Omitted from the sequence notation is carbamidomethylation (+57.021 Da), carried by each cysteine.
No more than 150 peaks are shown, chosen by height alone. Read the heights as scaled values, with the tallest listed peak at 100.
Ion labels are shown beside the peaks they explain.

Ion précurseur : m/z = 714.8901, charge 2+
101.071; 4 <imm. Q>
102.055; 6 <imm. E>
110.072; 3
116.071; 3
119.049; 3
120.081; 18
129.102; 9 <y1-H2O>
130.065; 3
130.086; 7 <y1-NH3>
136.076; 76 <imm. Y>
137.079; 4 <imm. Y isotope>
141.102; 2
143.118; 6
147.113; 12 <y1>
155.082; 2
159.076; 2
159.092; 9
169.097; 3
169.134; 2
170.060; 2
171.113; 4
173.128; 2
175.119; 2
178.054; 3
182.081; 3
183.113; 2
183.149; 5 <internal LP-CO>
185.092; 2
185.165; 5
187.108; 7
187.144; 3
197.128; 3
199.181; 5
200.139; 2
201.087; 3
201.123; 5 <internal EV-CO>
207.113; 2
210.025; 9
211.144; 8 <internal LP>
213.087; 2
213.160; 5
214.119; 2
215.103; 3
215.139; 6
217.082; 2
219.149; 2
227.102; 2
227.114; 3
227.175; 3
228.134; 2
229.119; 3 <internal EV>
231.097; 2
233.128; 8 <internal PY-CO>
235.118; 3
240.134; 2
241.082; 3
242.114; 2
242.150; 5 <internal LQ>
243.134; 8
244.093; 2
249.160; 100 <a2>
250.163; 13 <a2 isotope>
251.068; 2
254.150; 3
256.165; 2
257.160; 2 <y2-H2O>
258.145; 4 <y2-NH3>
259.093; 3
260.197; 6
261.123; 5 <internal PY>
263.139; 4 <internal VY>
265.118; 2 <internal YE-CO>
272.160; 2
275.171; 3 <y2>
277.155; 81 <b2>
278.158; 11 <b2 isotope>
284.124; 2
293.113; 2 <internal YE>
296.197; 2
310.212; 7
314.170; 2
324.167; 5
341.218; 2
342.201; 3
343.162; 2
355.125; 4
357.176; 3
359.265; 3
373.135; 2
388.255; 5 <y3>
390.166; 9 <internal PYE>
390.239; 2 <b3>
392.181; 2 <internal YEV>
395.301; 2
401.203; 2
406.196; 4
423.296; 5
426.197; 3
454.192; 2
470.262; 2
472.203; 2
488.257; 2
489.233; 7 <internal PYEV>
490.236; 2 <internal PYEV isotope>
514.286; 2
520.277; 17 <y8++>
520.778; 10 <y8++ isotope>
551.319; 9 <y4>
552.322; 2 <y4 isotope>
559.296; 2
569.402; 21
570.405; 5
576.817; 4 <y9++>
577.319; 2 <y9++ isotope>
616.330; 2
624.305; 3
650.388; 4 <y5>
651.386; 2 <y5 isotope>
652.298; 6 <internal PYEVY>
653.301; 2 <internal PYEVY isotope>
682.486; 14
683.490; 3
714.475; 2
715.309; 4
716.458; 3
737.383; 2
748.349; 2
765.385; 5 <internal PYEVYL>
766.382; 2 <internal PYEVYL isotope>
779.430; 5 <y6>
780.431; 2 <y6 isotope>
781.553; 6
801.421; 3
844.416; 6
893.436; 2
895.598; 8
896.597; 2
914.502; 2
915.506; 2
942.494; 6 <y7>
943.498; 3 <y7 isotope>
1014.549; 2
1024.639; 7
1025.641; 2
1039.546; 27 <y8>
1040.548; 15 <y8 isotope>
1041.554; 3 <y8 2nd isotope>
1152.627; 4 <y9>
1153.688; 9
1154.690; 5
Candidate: IYLPYEVYLQK [99%]
Modified residues: none | Formula: C71H105N13O18 | Precursor mass error: -3.1 ppm | Intensity explained: 60% | Bond coverage: 9 of 10 | Protein's organism: Porites lobata | Measured neutral mass: 1427.766 Da

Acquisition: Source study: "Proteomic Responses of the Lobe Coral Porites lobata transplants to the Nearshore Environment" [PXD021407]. Source species: Porites lobata. Reciprocal transplant experiment with lobe coral colonies from a polluted nearshore site and a less polluted offshore site, testing whether the populations are locally adapted. Fragments of three colonies per population were back- or cross-transplanted for 30 days (4 origin-by-site treatments) and the coral host proteome was compared. The proteins underwent trypsin digestion. Acquisition: HCD on Q Exactive.